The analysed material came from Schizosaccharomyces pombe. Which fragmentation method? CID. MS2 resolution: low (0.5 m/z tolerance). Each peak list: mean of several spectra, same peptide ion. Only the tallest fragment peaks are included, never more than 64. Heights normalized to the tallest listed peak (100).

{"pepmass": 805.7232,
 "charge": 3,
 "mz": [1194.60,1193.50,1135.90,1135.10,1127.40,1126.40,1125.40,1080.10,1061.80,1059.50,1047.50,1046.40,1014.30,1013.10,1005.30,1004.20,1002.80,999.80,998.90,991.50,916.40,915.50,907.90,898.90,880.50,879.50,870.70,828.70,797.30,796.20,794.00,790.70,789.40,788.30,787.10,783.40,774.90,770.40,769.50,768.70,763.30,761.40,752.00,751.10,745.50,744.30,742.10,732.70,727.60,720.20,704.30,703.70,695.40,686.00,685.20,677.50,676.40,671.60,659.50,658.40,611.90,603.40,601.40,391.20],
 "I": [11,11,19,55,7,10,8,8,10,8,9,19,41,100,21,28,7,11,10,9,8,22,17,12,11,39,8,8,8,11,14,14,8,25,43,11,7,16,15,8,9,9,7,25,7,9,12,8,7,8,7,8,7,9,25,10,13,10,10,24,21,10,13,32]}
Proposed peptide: YGANPHQSPAQAFMEQGPLPFK
Assignment confidence: 98%
Formula: C110H159N29O31S; Intensity explained: 44%; Cleavages seen: 7 of 21; Protein match: Bifunctional purine biosynthesis protein ade10 (ade10, O74928); Protein positions: 201-222; Stretches of unproven order: Y1-A12, E15-Q16, P18-L19, P20-F21
Matched peaks: 391.20 = y3; 601.40 = y5; 658.40 = y6; 915.50 = y8; 1046.40 = y9; 1193.50 = y10; 611.90 = b12²⁺; 751.10 = b14²⁺; 879.50 = b16²⁺; 907.90 = b17²⁺; 1013.10 = b19²⁺; 1135.10 = b21²⁺; 676.40 = b13-H2O²⁺; 898.90 = b17-H2O²⁺; 732.70 = y13²⁺ or y20³⁺; 659.50 = y6 M+1; 916.40 = y8 M+1; 1047.50 = y9 M+1; 1194.60 = y10 M+1